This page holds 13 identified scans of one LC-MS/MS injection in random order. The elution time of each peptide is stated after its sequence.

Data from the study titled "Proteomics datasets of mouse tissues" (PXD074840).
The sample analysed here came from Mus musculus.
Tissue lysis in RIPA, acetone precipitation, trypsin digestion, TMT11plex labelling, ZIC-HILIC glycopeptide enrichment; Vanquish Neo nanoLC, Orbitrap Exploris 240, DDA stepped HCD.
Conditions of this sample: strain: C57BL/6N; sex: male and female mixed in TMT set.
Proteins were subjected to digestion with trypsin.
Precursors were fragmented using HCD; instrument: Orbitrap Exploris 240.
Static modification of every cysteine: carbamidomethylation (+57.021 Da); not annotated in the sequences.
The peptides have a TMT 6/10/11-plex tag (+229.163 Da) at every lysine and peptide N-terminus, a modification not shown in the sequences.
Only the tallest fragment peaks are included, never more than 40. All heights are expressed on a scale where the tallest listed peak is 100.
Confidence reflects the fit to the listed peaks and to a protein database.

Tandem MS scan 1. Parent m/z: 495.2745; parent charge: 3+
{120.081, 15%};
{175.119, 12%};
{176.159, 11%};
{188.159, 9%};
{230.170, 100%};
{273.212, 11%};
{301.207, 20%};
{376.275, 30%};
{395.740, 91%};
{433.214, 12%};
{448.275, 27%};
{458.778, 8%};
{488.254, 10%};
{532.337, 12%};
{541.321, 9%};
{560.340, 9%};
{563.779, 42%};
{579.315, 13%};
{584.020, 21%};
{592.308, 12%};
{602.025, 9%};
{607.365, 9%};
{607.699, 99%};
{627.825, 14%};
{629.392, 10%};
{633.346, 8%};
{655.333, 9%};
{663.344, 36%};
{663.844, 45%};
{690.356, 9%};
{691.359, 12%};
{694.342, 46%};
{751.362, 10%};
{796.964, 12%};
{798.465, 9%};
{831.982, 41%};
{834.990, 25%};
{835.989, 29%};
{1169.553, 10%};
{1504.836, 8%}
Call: AFMDGSNRK
Conf.: high
Other candidates: none
Labelled peaks: Imm-F = 120.081; whole tag = 230.170; a1+ = 273.212; b1+ = 301.207; y1+ = 376.275; y5++ = 395.740; b2+ = 448.275; b3+ = 579.315; y8++ = 592.308; y3-NH3+ = 629.392; b4+ = 694.342; b5+ = 751.362
Eluted at 31.1 min

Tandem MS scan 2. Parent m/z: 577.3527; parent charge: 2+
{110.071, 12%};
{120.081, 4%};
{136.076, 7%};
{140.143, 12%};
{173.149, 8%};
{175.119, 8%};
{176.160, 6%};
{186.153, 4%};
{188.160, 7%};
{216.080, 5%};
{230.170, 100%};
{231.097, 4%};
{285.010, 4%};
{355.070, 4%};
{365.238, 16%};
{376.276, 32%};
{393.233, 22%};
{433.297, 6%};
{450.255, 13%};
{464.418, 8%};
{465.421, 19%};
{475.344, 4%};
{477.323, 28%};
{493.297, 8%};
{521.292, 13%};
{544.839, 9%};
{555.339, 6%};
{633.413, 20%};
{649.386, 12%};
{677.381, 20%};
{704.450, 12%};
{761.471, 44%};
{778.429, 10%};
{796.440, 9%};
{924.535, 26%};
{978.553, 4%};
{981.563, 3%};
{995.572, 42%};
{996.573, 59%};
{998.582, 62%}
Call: YGAGVTK
Conf.: high
Other candidates: none
Labelled peaks: Imm-Y = 136.076; whole tag = 230.170; a1+ = 365.238; y1+ = 376.276; b1+ = 393.233; b2+ = 450.255; y2+ = 477.323; a3+ = 493.297; b3+ = 521.292; y4+ = 633.413; a5+ = 649.386; b5+ = 677.381; y5+ = 704.450; y6+ = 761.471; b6+ = 778.429
Eluted at 29.8 min

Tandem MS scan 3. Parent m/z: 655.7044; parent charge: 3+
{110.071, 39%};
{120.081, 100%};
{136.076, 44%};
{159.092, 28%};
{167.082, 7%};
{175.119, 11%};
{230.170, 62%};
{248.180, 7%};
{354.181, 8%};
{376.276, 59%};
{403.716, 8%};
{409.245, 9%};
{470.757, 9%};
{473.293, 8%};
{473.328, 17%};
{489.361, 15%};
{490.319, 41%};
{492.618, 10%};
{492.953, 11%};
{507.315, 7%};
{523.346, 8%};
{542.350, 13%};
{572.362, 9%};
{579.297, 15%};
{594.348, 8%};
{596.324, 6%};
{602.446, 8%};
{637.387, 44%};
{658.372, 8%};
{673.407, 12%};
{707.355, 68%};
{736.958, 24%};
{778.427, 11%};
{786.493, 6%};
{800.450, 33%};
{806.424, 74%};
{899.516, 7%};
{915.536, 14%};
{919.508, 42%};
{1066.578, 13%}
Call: YGEQVLFVYFNK
Conf.: fairly high
Other candidates: none
Labelled peaks: Imm-F = 120.081; Imm-Y = 136.076; whole tag = 230.170; y1+ = 376.276; y2-NH3+ = 473.293; y2+ = 490.319; b3+ = 579.297; y3+ = 637.387; b4+ = 707.355; y11-NH3++ = 778.427; y4+ = 800.450; b5+ = 806.424; y5+ = 899.516; b6+ = 919.508; b7+ = 1066.578
Eluted at 72.2 min

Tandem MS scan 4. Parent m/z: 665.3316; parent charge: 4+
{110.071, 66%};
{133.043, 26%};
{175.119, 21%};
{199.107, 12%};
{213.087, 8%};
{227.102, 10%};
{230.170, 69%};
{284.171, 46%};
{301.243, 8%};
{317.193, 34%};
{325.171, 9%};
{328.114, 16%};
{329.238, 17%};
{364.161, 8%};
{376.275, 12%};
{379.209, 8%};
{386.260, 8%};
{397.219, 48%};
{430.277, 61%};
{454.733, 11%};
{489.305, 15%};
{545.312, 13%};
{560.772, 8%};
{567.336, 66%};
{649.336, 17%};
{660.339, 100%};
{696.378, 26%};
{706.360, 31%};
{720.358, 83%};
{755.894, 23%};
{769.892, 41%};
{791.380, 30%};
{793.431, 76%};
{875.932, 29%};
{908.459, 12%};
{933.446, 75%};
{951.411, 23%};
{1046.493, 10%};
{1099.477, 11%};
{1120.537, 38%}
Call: VSEDMCMKVPDDPEHLAAR
Conf.: high
Other candidates: none
Labelled peaks: Imm-H = 110.071; Imm-C(cam) = 133.043; y1+ = 175.119; internal-PE-CO = 199.107; internal-PD = 213.087; internal-PE = 227.102; whole tag = 230.170; y5++ = 284.171; a1+ = 301.243; y3+ = 317.193; internal-PDD = 328.114; b1+ = 329.238; internal-PEH = 364.161; y7++ = 397.219; y4+ = 430.277; y8++ = 454.733; internal-MK = 489.305; b3+ = 545.312; y10++ = 560.772; y5+ = 567.336; internal-CMK = 649.336; b4+ = 660.339; y6+ = 696.378; b8++ = 720.358; b9++ = 769.892; b5+ = 791.380; y7+ = 793.431; b11++ = 875.932; y8+ = 908.459; b12++ = 933.446; b6+ = 951.411; b14++ = 1046.493; y10+ = 1120.537
Eluted at 46.1 min

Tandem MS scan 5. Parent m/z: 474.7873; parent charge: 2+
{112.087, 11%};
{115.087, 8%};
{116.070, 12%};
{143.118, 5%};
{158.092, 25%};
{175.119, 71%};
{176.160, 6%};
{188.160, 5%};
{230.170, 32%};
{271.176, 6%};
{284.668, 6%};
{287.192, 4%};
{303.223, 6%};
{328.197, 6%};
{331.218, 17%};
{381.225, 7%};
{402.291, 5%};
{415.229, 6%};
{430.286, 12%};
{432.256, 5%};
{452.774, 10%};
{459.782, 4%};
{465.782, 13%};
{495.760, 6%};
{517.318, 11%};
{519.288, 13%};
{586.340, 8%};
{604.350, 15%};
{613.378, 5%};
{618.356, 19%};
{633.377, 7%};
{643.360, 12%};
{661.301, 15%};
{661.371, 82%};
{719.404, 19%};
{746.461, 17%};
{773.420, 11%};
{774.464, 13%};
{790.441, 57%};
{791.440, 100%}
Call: TVSSGLR
Conf.: high
Other candidates: none
Labelled peaks: Imm-R-NH3 = 112.087; y1-NH3+ = 158.092; y1+ = 175.119; whole tag = 230.170; y2-NH3+ = 271.176; a1+ = 303.223; y3-NH3+ = 328.197; b1+ = 331.218; a2+ = 402.291; y4-NH3+ = 415.229; b2+ = 430.286; y4+ = 432.256; p-H2O++ = 465.782; b3+ = 517.318; y5+ = 519.288; b4-H2O+ = 586.340; b4+ = 604.350; y6+ = 618.356; a5+ = 633.377; b5-H2O+ = 643.360; b5+ = 661.371
Eluted at 23.2 min

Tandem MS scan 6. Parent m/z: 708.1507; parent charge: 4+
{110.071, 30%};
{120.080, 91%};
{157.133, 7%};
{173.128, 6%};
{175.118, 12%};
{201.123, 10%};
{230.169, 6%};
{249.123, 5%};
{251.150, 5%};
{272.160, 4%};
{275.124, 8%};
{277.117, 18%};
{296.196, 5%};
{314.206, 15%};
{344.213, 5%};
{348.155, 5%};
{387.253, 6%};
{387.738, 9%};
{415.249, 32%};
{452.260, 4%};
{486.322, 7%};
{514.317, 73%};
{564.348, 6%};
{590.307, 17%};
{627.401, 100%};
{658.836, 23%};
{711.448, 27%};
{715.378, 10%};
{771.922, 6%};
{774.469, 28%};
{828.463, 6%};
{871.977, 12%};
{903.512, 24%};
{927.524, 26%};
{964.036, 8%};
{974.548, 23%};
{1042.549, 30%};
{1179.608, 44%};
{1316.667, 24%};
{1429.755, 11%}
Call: NAVLFEAISLIIHHDSEPNLLVR
Conf.: high
Other candidates: none
Labelled peaks: Imm-H = 110.071; Imm-F = 120.080; internal-IS-CO = 173.128; y1+ = 175.118; internal-IS = 201.123; whole tag = 230.169; internal-FE-CO = 249.123; internal-IH = 251.150; internal-AIS = 272.160; internal-HH = 275.124; internal-FE = 277.117; internal-ISL-H2O = 296.196; internal-ISL = 314.206; b1+ = 344.213; internal-FEA = 348.155; a2+ = 387.253; b2+ = 415.249; a3+ = 486.322; b3+ = 514.317; y10++ = 590.307; b4+ = 627.401; y11++ = 658.836; y6+ = 711.448; y12++ = 715.378; y13++ = 771.922; b5+ = 774.469; y14++ = 828.463; y15++ = 871.977; b6+ = 903.512; y8+ = 927.524; y17++ = 964.036; b7+ = 974.548; y9+ = 1042.549; y10+ = 1179.608; y11+ = 1316.667; y12+ = 1429.755
Eluted at 89.2 min

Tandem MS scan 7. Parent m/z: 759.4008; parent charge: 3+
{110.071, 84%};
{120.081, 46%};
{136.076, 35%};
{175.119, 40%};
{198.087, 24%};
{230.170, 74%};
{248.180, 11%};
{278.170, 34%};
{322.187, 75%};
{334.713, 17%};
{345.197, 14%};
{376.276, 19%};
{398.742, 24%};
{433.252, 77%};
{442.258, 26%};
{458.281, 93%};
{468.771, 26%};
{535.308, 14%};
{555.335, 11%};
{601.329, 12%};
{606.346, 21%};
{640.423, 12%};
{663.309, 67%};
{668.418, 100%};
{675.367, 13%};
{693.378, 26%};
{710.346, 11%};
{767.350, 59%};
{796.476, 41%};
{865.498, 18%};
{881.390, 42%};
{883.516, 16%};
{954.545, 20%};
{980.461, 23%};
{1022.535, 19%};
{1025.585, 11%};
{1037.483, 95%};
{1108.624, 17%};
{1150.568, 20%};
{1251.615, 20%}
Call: DIPLQSAATLGVNPCTAYR
Conf.: high
Other candidates: none
Labelled peaks: Imm-Y = 136.076; y1+ = 175.119; whole tag = 230.170; b1+ = 345.197; b2+ = 458.281; b3+ = 555.335; a4+ = 640.423; b4+ = 668.418; y6+ = 767.350; b5+ = 796.476; b6-H2O+ = 865.498; y7+ = 881.390; b6+ = 883.516; b7+ = 954.545; y8+ = 980.461; b8+ = 1025.585; y9+ = 1037.483; b9-H2O+ = 1108.624; y10+ = 1150.568; y11+ = 1251.615
Eluted at 56.2 min

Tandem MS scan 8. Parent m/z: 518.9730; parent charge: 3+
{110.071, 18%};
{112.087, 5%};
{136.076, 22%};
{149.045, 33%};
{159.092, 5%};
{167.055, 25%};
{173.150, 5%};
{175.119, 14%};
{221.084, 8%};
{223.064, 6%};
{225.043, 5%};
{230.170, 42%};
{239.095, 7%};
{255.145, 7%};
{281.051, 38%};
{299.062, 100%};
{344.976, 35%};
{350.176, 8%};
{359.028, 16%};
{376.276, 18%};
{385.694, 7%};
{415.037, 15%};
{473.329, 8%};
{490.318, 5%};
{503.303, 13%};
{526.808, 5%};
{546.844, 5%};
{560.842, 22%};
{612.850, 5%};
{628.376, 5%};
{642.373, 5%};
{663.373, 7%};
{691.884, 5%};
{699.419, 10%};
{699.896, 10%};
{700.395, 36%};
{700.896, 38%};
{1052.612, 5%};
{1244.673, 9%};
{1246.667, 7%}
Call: TTAPYKYPR
Conf.: high
Other candidates: none
Labelled peaks: Imm-R-NH3 = 112.087; Imm-Y = 136.076; y1+ = 175.119; whole tag = 230.170; y2-NH3+ = 255.145; b3+ = 503.303; y6++ = 526.808; b6++ = 560.842; y8++ = 612.850; b7++ = 642.373; y6+ = 1052.612
Eluted at 29.6 min

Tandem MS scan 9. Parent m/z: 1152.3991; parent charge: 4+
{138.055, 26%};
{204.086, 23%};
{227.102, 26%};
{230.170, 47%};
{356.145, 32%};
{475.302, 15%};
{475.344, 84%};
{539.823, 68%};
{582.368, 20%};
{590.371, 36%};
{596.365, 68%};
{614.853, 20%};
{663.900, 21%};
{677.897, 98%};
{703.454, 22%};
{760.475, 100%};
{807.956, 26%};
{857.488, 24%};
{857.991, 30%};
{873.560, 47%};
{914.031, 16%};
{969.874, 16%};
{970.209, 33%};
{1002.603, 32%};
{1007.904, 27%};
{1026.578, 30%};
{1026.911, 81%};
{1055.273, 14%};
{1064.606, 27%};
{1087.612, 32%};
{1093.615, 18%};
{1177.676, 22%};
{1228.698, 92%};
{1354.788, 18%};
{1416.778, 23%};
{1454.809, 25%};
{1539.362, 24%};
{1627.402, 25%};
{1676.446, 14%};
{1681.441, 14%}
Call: AGPHKEIYPYVIQELRPTLNELGISTPEELGLDKV
Conf.: high
Other candidates: none
Labelled peaks: internal-PE = 227.102; whole tag = 230.170; internal-PEE = 356.145; b5++ = 475.302; y2+ = 475.344; b6++ = 539.823; y3+ = 590.371; b7++ = 596.365; y9++ = 614.853; b8++ = 677.897; y4+ = 703.454; y5+ = 760.475; b10++ = 807.956; b11++ = 857.488; b11++ M+1 = 857.991; y6+ = 873.560; b12++ = 914.031; b21+++ = 969.874; b21+++ M+1 = 970.209; y7+ = 1002.603; b23+++ = 1026.578; b23+++ M+1 = 1026.911; y9+ = 1228.698; b8+ = 1354.788; y11+ = 1416.778; b23++ = 1539.362; b26-NH3++ = 1681.441
Eluted at 77.6 min

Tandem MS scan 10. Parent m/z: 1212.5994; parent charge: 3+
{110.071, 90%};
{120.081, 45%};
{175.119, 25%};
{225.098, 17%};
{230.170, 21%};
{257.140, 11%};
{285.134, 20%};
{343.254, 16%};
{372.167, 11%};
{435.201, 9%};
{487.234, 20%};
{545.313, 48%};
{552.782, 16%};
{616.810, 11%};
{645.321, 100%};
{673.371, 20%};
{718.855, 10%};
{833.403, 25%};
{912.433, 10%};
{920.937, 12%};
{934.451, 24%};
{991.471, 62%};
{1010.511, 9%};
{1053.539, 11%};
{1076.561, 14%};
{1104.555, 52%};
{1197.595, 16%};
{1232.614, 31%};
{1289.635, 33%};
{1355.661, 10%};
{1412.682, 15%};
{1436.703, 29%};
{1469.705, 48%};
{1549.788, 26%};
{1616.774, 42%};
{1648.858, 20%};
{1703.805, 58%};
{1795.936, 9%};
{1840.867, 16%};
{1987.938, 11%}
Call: LSDQCTGLQGFLVFHSFGGGTGSGFTSLLMER
Conf.: high
Other candidates: none
Labelled peaks: Imm-H = 110.071; Imm-F = 120.081; y1+ = 175.119; internal-HS = 225.098; whole tag = 230.170; internal-FH-CO = 257.140; internal-FH = 285.134; b1+ = 343.254; internal-FHS = 372.167; y3+ = 435.201; b3+ = 545.313; b4+ = 673.371; b5+ = 833.403; y18++ = 920.937; b6+ = 934.451; b7+ = 991.471; b16++ = 1010.511; y9+ = 1053.539; a8+ = 1076.561; b8+ = 1104.555; y11+ = 1197.595; b9+ = 1232.614; b10+ = 1289.635; y13+ = 1355.661; y14+ = 1412.682; b11+ = 1436.703; y15+ = 1469.705; b12+ = 1549.788; y16+ = 1616.774; b13+ = 1648.858; y17+ = 1703.805; b14+ = 1795.936; y18+ = 1840.867; y19+ = 1987.938
Eluted at 82.8 min

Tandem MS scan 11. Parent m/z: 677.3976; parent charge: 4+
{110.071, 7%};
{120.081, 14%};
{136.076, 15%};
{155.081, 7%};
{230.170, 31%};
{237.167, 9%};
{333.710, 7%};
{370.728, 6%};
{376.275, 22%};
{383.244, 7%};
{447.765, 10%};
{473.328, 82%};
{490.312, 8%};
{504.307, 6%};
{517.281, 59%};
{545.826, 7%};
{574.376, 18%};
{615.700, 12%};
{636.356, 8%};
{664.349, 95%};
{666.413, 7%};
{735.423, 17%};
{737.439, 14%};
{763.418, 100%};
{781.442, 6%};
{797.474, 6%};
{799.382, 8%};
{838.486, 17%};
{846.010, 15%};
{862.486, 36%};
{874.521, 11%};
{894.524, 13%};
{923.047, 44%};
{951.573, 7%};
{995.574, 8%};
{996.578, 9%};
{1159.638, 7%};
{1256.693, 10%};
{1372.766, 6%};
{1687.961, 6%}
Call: ATDFVVPGPGKVEITYTPK
Conf.: high
Other candidates: none
Labelled peaks: Imm-F = 120.081; Imm-Y = 136.076; internal-PG = 155.081; whole tag = 230.170; y2++ = 237.167; y1+ = 376.275; y2+ = 473.328; b3+ = 517.281; y3+ = 574.376; y13+++ = 615.700; a4+ = 636.356; b4+ = 664.349; internal-PGPGK = 666.413; a5+ = 735.423; y4+ = 737.439; b5+ = 763.418; y5+ = 838.486; y11++ = 846.010; b6+ = 862.486; y12++ = 874.521; y13++ = 923.047; y6+ = 951.573
Eluted at 58.7 min

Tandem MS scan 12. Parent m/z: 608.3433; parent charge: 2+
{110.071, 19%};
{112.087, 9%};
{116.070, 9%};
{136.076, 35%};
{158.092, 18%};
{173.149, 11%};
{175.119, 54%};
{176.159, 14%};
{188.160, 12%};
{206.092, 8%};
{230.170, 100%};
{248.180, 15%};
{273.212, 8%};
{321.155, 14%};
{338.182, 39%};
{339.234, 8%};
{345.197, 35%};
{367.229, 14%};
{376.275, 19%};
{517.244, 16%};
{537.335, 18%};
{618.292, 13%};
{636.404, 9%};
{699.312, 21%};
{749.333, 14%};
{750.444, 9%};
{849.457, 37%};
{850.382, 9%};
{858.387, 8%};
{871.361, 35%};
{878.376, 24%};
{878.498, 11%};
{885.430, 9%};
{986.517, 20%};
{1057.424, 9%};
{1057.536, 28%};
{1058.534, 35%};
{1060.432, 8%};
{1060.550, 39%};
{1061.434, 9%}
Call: HGLVNAGYR
Conf.: high
Other candidates: none
Labelled peaks: Imm-H = 110.071; Imm-R-NH3 = 112.087; Imm-Y = 136.076; y1-NH3+ = 158.092; y1+ = 175.119; whole tag = 230.170; y2-NH3+ = 321.155; y2+ = 338.182; a1+ = 339.234; b1+ = 367.229; b3+ = 537.335; b4+ = 636.404; b5+ = 750.444; y8+ = 849.457; b7+ = 878.498
Eluted at 24.5 min

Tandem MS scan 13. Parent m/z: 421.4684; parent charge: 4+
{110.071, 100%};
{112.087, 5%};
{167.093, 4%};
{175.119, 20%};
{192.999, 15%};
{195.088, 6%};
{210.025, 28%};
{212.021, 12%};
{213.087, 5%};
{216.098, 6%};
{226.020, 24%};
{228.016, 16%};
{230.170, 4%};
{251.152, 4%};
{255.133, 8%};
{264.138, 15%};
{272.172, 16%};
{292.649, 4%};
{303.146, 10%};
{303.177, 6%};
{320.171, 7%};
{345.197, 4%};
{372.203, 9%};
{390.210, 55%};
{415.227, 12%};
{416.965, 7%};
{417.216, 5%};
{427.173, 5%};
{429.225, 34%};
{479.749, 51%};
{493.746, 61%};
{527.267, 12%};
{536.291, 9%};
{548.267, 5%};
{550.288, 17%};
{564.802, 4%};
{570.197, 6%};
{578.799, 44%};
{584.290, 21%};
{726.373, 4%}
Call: DRNQNELGHSQR
Conf.: high
Other candidates: none
Labelled peaks: Imm-H = 110.071; Imm-R-NH3 = 112.087; internal-GH-CO = 167.093; y1+ = 175.119; internal-GH = 195.088; internal-SQ = 216.098; whole tag = 230.170; b2++ = 251.152; y4-H2O++ = 255.133; y4++ = 264.138; y5++ = 292.649; y2+ = 303.177; b1+ = 345.197; b4++ = 372.203; y3+ = 390.210; p-H2O++++ = 416.965; p-NH3++++ = 417.216; b5++ = 429.225; b6++ = 493.746; y4+ = 527.267; b7++ = 550.288; b8++ = 578.799; y5+ = 584.290; b4-NH3+ = 726.373
Eluted at 10.6 min